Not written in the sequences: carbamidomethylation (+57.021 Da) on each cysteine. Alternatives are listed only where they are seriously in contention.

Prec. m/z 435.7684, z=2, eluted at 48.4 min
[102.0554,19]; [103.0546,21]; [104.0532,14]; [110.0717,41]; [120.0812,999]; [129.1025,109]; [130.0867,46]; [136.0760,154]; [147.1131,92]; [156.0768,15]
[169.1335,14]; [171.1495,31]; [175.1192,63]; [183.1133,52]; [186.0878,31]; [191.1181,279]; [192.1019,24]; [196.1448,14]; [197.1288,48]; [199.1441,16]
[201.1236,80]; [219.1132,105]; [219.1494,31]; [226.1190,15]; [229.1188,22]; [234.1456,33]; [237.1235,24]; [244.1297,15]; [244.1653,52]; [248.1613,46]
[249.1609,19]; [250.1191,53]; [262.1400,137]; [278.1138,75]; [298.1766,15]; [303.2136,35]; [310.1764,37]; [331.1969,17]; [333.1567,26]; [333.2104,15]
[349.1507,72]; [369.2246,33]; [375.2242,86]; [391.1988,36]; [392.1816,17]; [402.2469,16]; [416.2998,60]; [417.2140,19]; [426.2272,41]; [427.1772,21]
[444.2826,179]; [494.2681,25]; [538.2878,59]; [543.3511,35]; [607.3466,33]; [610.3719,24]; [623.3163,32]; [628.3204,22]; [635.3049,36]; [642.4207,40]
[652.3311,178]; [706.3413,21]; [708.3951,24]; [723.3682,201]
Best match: EVVVPVTK
Confidence: 0.90
Mods: none | Mass error: +0.0 ppm | Share of listed intensity explained: 17% | Bonds covered: 5 of 7 | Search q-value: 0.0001 | Taxon: Mus musculus | Precursor neutral mass: 869.522 Da
Matched peaks: a1 102.0554; y1-H2O 129.1025; y1-NH3 130.0867; y1 147.1131; a2 201.1236; b2 229.1188; y2 248.1613; b3-H2O 310.1764; y4 444.2826; y5 543.3511; y6 642.4207
Likely co-fragmented peptide: FANYIDK (2+, m/z 435.72): b2 219.1132; y2 262.1400; b3 333.1567; y3 375.2242; y4 538.2878; y5 652.3311; y6 723.3682

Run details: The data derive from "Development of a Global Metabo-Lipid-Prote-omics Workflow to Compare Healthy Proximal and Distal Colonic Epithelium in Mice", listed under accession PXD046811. Organism of origin: Mus musculus. Recorded for this sample: genotype: wild type; health: healthy. Enzyme used for proteolysis: trypsin. Note that the data were acquired on Q Exactive HF-X with HCD fragmentation.